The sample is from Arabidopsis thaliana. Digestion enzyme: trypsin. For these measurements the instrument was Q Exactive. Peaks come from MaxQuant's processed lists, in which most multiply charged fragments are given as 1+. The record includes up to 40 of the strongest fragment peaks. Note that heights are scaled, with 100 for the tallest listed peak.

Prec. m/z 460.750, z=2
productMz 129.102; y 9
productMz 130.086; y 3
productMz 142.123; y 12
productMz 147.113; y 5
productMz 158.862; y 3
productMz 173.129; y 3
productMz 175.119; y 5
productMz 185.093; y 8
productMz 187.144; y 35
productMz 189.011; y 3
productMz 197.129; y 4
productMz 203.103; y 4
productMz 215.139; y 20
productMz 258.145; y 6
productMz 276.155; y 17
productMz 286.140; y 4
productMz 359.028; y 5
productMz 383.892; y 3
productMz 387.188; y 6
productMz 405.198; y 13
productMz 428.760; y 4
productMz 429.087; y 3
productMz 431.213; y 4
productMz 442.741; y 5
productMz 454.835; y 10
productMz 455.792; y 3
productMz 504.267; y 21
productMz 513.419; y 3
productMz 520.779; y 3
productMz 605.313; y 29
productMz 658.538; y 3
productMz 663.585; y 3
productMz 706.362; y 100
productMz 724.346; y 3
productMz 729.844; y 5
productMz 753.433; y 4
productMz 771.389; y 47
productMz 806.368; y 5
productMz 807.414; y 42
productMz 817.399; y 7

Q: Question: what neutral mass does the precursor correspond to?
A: The m/z less the proton mass (1.00728), all multiplied by 2, is 919.485 Da.

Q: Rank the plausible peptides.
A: LTTTVEEK
P(correct): 0.99
Alternatives: none close

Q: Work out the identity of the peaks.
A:
- 147.113: y1
- 276.155: y2
- 405.198: y3
- 504.267: y4
- 605.313: y5
- 706.362: y6
- 807.414: y7
- 215.139: b2
- 129.102: y1-H2O
- 130.086: y1-NH3
- 258.145: y2-H2O
- 387.188: y3-H2O
- 197.129: b2-H2O
- 187.144: a2
- 185.093: int(TT-H2O)
- 203.103: int(TT)
- 431.213: int(TTVE)

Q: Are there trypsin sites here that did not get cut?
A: No, none.

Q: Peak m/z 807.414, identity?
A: The peak at m/z 807.414 comes from y7, that is, the last 7 residues (TTTVEEK), charge 1+.

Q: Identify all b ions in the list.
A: b2.

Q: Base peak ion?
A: That peak, m/z 706.362, is y6: the last 6 residues (TTVEEK), charge 1+.